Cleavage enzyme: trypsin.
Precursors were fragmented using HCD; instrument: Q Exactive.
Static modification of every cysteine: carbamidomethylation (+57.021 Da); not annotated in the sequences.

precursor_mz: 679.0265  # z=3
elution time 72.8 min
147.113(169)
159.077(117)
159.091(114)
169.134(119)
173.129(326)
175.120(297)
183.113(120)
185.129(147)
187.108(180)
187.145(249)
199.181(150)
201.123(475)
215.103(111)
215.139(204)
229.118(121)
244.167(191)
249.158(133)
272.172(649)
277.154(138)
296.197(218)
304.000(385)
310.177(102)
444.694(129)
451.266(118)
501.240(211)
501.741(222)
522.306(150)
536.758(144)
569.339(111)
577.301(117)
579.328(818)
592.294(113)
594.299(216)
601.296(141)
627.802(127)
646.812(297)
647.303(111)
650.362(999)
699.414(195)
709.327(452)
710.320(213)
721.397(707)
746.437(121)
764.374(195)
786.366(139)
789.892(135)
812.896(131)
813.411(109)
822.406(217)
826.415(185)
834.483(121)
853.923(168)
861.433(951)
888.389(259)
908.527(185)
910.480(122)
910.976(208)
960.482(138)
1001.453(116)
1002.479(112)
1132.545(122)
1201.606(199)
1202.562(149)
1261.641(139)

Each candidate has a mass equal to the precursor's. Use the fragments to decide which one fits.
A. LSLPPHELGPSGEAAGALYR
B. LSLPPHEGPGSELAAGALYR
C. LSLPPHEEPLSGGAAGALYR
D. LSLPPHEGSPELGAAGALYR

Candidate B.

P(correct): 99%
Annotated peaks:
a2 173.129
y1 175.120
b2-H2O 183.113
internal-LA 185.129
b2 201.123
internal-LY-CO 249.158
internal-LY 277.154
b3-H2O 296.197
y3 451.266
y4 522.306
y5 579.328
b12-H2O(2+) 592.294
y12-NH3(2+) 594.299
b12(2+) 601.296
y6 650.362
y7 721.397
y15(2+) 764.374
y16(2+) 812.896
b8-H2O 813.411
y8 834.483
y17(2+) 861.433
b9-H2O 910.480
b12 1201.606
y13 1261.641